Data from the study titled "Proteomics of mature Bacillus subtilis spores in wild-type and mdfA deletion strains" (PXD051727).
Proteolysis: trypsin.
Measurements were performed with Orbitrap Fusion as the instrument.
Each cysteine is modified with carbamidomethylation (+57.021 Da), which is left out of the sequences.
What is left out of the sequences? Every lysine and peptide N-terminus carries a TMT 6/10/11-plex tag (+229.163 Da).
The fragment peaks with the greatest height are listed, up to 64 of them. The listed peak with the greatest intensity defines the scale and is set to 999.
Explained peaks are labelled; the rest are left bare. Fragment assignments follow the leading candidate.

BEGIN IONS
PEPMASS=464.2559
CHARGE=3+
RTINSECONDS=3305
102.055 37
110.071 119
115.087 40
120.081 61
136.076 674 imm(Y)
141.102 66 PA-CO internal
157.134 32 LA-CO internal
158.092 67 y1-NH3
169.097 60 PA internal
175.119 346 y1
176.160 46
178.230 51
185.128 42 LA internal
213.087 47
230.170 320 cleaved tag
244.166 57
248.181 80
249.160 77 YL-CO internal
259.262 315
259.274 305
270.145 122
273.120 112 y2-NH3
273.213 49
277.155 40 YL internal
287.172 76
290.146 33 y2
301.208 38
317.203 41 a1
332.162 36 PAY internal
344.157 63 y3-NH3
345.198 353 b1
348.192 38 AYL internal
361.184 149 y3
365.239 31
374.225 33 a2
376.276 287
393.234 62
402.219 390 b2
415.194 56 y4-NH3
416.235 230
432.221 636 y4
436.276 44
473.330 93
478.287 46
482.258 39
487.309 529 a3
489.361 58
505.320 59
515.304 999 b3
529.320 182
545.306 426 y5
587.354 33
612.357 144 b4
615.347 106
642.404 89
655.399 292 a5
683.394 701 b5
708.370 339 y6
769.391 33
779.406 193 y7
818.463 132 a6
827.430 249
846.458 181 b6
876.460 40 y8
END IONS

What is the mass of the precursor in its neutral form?
1389.746 Da, from (m/z − 1.00728) × 3.

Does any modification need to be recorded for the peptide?
No, none to report.

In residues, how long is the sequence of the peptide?
The peptide is 11 residues long.

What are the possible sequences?
DGIPAYLAADR - 99%

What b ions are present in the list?
b1, b2, b3, b4, b5 and b6.

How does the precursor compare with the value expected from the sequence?
Against the calculated m/z of 464.2558, the error is +0.3 ppm.

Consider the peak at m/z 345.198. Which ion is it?
Assignment for m/z 345.198: b1, i.e. the first residue (D), charge 1+.